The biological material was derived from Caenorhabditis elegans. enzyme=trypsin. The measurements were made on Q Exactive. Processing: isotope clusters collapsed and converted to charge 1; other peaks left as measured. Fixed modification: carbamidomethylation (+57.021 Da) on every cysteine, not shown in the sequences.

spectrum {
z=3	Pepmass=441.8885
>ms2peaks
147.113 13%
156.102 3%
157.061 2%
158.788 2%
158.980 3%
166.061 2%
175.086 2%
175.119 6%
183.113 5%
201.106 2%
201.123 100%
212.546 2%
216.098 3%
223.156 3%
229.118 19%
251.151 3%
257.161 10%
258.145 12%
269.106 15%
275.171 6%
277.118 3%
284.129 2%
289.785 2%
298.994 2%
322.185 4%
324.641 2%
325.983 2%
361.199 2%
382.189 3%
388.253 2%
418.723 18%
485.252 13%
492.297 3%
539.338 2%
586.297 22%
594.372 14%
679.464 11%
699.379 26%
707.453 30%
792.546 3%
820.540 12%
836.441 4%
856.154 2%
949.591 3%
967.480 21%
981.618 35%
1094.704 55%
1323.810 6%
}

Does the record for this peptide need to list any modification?
No, nothing to report.

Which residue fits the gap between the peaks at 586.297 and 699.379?
The two peaks differ by 113.082; this matches leucine or isoleucine (L/I), residue mass 113.084.

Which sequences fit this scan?
#1 NELMHLTYFR (0.99)

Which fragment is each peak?
699.38 -> y5; 586.30 -> y4; 967.48 -> y7; 418.72 -> y6(2+); 485.25 -> y3; 175.12 -> y1; 322.19 -> y2; 836.44 -> y6; 216.10 -> a2; 382.19 -> internal LMH

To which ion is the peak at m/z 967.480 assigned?
The peak at m/z 967.480 is assigned to y7, which represents the last 7 residues (MHLTYFR), charge 1+.

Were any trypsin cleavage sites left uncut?
No, none.

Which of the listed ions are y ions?
y1, y2, y3, y4, y5, y6 and y7.

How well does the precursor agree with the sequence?
The theoretical m/z is 441.8887, which gives an error of -0.4 ppm.